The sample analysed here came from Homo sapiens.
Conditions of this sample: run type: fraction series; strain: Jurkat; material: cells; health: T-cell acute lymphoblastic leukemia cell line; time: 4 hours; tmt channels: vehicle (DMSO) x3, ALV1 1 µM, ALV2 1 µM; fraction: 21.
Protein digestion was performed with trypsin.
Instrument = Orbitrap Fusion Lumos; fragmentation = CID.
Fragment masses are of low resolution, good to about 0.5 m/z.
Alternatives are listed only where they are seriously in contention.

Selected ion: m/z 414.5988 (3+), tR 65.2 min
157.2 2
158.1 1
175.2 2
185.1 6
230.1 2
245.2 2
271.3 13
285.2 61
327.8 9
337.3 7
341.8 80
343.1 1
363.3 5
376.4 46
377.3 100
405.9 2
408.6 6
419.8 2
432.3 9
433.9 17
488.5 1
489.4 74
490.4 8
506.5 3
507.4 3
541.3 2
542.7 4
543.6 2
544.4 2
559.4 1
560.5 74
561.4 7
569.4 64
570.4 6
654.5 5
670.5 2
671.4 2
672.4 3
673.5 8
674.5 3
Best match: (+229.16)-HAMLALK(+229.16) - 98%
Formula: C51[13C]8H102N12[15N]2O12S | Monoisotopic mass: 1240.7731 Da | Matched intensity: 86% | Bonds covered: 4 of 6 | Measured neutral mass: 1240.775 Da
Fragment assignments:
157.2 2 ?
158.1 1 ?
175.2 2 ?
185.1 6 ?
230.1 2 ?
245.2 2 ?
271.3 13 ?
285.2 61 b3++
327.8 9 ?
337.3 7 y4++
341.8 80 b4++
343.1 1 ?
363.3 5 ?
376.4 46 y1
377.3 100 b5++
405.9 2 ?
408.6 6 ?
419.8 2 ?
432.3 9 ?
433.9 17 b6++
488.5 1 ?
489.4 74 y2
490.4 8 y2 isotope
506.5 3 ?
507.4 3 ?
541.3 2 a3
542.7 4 ?
543.6 2 ?
544.4 2 ?
559.4 1 ?
560.5 74 y3
561.4 7 y3 isotope
569.4 64 b3
570.4 6 b3 isotope
654.5 5 ?
670.5 2 ?
671.4 2 ?
672.4 3 ?
673.5 8 y4
674.5 3 y4 isotope